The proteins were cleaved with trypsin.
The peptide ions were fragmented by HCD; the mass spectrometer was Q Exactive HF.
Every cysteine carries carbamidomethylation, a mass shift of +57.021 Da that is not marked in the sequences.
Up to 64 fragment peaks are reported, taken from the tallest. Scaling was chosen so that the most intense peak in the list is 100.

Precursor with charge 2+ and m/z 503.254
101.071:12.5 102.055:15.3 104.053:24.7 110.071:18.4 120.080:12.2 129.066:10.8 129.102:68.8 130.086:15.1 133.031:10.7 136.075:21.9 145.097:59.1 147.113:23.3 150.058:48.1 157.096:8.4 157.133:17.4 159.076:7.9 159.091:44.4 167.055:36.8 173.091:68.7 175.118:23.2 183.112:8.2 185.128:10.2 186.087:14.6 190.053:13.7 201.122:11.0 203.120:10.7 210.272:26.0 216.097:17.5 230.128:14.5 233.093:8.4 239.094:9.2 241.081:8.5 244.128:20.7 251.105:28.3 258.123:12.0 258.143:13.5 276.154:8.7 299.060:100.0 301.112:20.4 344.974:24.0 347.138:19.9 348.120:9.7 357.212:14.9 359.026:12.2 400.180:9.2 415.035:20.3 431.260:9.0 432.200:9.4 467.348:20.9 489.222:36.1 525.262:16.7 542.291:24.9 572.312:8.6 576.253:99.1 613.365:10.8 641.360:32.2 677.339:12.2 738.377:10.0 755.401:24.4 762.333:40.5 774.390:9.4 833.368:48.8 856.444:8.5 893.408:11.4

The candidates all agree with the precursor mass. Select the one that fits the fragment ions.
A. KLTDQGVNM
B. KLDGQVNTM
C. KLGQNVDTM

Answer B: KLDGQVNTM. Totals of matched b and y ions: 2 for A, 7 for B and 4 for C.

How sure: 0.99
Peak labels: 150.06 y1 | 641.36 b6 | 251.11 y2 | 542.29 b5 | 104.05 immonium M | 755.40 b7 | 347.14 y3-H2O | 525.26 b5-NH3 | 357.21 b3 | 101.07 immonium Q | 613.37 a6 | 738.38 b7-NH3 | 348.12 y3-NH3 | 856.44 b8 | 233.09 y2-H2O